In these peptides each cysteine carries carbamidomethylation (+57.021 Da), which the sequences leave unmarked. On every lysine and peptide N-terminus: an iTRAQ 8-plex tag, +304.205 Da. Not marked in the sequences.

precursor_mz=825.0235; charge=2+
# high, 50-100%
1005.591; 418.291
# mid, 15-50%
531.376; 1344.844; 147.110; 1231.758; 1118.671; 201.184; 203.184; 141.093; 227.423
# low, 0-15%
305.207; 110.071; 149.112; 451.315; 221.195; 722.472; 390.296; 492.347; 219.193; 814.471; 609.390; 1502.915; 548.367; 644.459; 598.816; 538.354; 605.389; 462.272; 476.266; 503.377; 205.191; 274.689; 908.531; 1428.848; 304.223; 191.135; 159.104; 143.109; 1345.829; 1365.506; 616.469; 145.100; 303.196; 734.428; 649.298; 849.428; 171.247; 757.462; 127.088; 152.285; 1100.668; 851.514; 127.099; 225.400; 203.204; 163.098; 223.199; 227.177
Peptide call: ILLEGPGTLK
Est. probability: 0.95
Calculated monoisotopic mass: 1648.0385 Da
Mass error: -3.6 ppm
Intensity explained: 45%
Bonds covered: 5 of 9
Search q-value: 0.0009
Precursor neutral mass: 1648.032 Da
Residues the ladder does not order: E4-P6, G7-L9
Ions assigned:
1005.591,y7+
418.291,b1+
531.376,b2+
1231.758,y9+
1118.671,y8+
451.315,y1+
722.472,y4+
390.296,a1+
644.459,b3+
503.377,a2+
616.469,a3+
1100.668,y8-H2O+

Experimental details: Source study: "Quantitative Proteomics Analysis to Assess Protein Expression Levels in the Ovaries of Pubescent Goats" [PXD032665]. Species of origin: Capra hircus. For digestion, trypsin was used. Acquired on Q Exactive HF.